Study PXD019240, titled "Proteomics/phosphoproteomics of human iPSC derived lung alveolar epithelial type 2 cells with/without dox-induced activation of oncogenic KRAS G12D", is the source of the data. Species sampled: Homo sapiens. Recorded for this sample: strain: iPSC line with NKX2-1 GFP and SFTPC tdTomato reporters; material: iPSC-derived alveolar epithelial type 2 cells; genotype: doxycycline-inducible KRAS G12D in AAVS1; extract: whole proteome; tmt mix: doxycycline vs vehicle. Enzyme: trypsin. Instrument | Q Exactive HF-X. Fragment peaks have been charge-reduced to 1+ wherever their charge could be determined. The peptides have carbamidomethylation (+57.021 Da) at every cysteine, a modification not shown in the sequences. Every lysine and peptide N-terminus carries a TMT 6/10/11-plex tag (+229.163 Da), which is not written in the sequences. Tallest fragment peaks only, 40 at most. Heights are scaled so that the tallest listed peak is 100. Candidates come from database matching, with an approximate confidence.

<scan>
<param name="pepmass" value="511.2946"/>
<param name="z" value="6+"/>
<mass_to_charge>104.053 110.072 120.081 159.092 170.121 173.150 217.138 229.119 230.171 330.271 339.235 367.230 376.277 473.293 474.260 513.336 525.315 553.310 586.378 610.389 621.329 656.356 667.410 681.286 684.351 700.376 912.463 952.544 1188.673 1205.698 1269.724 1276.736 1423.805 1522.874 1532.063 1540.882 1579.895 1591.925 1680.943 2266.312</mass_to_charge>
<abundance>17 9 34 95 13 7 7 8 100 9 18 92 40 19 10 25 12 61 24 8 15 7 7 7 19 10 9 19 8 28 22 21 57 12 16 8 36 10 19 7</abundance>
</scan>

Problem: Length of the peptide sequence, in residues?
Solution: Number of residues: 21.

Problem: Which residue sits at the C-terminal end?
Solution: The residue is lysine (K).

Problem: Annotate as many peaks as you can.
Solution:
imm M 104.053
imm H 110.072
imm F 120.081
imm W 159.092
internal-LD 229.119
whole tag 230.171
a1 339.235
b1 367.230
y1 376.277
internal-DK 473.293
y2 513.336
a2 525.315
b2 553.310
internal-LDK 586.378
y3 610.389
a3 656.356
y4 667.410
b3 684.351
b5 912.463
y7 952.544
y9-NH3 1188.673
y9 1205.698
b6 1269.724
y10 1276.736
y11 1423.805
y12 1522.874
b9 1540.882
y13 1579.895
y14 1680.943
y17 2266.312

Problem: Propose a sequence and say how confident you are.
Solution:
  HWMLDKLTGVFAPRPSTGPHK | 99%